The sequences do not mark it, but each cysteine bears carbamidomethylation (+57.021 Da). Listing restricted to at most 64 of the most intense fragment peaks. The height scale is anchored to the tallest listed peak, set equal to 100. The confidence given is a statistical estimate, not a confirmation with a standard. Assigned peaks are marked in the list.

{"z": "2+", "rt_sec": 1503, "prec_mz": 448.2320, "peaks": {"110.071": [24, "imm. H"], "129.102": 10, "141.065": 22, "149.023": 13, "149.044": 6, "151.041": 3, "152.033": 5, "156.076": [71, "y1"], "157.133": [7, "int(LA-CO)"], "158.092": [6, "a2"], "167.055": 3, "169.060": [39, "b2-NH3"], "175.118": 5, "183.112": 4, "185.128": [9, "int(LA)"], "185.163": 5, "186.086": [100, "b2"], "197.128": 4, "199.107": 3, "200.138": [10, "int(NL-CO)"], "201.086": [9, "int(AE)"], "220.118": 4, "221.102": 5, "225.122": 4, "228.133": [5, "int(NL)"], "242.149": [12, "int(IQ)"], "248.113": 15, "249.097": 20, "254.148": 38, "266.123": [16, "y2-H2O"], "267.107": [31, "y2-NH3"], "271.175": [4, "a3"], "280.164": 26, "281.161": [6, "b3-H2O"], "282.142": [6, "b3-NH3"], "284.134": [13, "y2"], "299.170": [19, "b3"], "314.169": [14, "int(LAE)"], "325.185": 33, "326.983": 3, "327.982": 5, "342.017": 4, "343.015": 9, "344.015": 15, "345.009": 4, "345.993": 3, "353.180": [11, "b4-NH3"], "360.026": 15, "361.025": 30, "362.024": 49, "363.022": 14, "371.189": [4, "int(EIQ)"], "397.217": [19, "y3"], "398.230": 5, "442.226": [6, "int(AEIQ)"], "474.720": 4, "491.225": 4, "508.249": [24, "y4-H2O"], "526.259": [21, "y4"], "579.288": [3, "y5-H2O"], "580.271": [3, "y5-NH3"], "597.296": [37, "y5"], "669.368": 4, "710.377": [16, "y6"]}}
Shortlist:
* ANLAEIQH, 99%
Mods: none; Molecular formula: C38H62N12O13; Theoretical neutral mass: 894.4559 Da; Precursor mass error: -7.2 ppm; Bonds covered: 6 of 7; Source protein: RIB43A-like with coiled-coils protein 1 (RIBC1, Q8N443); Residues: 239-246; Observed mass: 894.449 Da; Stretches of unproven order: A1-N2

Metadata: organism=Homo sapiens. Method used for fragmentation: HCD.